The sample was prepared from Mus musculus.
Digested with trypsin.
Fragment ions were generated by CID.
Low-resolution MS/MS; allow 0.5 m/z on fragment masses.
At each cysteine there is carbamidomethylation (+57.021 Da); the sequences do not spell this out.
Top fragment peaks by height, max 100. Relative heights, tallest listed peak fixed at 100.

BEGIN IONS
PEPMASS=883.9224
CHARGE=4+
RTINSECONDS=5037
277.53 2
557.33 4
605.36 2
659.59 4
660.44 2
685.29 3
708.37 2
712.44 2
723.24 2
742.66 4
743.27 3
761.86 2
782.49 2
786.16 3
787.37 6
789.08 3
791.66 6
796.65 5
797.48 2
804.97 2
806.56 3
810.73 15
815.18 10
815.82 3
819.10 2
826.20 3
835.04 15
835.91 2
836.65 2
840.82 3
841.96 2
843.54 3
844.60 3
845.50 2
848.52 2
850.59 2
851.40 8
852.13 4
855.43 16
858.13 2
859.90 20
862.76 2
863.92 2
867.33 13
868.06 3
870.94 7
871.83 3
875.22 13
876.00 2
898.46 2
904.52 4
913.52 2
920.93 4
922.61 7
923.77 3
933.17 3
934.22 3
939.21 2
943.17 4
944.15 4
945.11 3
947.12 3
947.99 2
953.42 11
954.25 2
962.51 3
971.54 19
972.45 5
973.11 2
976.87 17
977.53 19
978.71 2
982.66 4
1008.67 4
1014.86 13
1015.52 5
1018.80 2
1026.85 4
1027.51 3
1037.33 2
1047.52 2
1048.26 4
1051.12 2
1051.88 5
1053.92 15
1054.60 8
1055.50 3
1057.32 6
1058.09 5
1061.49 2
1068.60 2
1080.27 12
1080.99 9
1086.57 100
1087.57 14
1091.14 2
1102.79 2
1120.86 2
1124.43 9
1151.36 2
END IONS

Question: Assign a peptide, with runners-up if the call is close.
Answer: YLSQLAEEGLKETEGTDSPS[+79.9663]PERGGIGPHLER
Conf.: fairly confident
Other contenders: YLSQLAEEGLKETEGTDS[+79.9663]PSPERGGIGPHLER (doubtful)
Too few site-determining ions to place the modification firmly.

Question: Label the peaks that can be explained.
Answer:
* 810.73 = y(22)^3+
* 835.04 = y(15)^2+
* 859.90 = prec-H3PO4^4+
* 875.22 = b(16)^2+
* 953.42 = y(26)^3+
* 971.54 = y(18)^2+
* 976.87 = b(18)^2+ or y(27)^3+
* 1014.86 = y(28)^3+

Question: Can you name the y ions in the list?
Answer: y15, y18, y22, y26 and y28.

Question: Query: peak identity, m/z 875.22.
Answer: Ion b(16)^2+ is the peak at m/z 875.22: the first 16 residues (YLSQLAEEGLKETEGT), charge 2+.